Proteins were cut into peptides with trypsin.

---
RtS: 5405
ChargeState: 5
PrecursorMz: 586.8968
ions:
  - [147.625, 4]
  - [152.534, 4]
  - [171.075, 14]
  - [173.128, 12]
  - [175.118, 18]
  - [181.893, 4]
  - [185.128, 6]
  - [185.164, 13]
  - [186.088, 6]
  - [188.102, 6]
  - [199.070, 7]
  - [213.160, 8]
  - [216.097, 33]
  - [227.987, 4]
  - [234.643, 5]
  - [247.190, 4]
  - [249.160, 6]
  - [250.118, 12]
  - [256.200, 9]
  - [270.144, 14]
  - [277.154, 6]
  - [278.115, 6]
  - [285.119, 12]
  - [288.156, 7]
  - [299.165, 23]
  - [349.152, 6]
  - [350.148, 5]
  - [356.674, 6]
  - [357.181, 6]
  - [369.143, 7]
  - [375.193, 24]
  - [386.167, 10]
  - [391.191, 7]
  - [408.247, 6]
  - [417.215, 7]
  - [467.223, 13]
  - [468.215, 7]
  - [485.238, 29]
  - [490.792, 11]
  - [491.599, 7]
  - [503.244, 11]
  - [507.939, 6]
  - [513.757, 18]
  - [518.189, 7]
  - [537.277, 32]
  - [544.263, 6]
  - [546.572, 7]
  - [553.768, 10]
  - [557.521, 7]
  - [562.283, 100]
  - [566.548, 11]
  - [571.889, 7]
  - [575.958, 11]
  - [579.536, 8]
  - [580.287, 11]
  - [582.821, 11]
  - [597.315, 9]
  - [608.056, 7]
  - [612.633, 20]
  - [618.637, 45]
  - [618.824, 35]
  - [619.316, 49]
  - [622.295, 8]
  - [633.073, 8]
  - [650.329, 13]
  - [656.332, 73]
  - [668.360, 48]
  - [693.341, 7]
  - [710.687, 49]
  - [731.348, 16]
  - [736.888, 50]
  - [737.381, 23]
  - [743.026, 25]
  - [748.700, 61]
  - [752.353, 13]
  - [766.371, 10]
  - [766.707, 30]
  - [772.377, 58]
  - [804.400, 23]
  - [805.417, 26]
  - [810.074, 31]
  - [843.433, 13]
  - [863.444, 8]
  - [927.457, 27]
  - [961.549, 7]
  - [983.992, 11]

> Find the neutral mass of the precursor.
2929.448 Da, found by subtracting 1.00728 from the m/z and multiplying the difference by 5.

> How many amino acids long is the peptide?
It has 26 residues.

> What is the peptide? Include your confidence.
* TNSTVLANYIEDHHVLPGSGIDEHRR: 0.99

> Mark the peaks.
175.118: y1
185.128: internal LA
185.164: internal VL-CO
186.088: internal AN
188.102: a2
199.070: b2-NH3
213.160: internal VL
216.097: b2
234.643: y3^2
249.160: internal YI-CO
250.118: internal NY-CO
270.144: internal STV-H2O
277.154: internal YI
278.115: internal NY
285.119: b3-H2O
288.156: internal STV
299.165: y4^2
349.152: internal ANY
356.674: y5^2
375.193: y10^3
386.167: b4-H2O
491.599: y13^3
503.244: b5
513.757: y9^2
537.277: y14^3
553.768: y10-NH3^2
562.283: y10^2
597.315: y4
618.637: y16^3
618.824: y11^2
656.332: y17^3
668.360: y12^2
710.687: y18^3
736.888: y13^2
748.700: y19^3
772.377: y20^3
805.417: y14^2
810.074: y21^3
927.457: y16^2
983.992: y17^2

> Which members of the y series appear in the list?
y1, y3, y4, y5, y9, y10, y11, y12, y13, y14, y16, y17, y18, y19, y20 and y21.

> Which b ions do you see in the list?
b2 and b5.

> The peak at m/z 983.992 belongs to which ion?
The peak at m/z 983.992 is y17^2: the last 17 residues (IEDHHVLPGSGIDEHRR), charge 2+.